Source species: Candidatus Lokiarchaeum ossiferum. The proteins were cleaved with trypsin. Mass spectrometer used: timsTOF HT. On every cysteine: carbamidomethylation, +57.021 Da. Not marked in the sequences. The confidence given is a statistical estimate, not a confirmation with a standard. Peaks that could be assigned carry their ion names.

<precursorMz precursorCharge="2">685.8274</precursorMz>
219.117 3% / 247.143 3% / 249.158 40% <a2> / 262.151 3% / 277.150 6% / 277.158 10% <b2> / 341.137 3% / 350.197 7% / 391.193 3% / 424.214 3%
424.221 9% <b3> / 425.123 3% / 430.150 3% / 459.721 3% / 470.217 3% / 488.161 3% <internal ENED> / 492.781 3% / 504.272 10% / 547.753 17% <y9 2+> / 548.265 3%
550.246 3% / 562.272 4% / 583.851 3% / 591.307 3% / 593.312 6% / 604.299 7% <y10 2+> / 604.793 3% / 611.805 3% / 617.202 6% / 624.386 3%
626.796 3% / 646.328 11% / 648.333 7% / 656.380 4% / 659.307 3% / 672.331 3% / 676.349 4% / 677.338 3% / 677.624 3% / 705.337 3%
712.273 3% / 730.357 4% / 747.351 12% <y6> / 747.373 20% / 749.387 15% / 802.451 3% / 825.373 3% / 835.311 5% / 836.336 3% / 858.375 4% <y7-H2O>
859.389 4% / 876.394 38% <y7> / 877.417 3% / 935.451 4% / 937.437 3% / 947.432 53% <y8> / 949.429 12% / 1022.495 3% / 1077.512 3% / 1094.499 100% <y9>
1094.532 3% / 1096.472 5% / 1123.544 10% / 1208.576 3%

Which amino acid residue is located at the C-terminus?
K = lysine.

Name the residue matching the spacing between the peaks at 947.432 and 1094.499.
The two peaks differ by 147.067; this matches phenylalanine (F), residue mass 147.068.

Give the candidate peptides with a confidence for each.
YIFAENEDELK (confidence 0.99)

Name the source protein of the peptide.
VWFA domain-containing protein (NEF87_002797, A0ABY6HUH9), residues 211 to 221.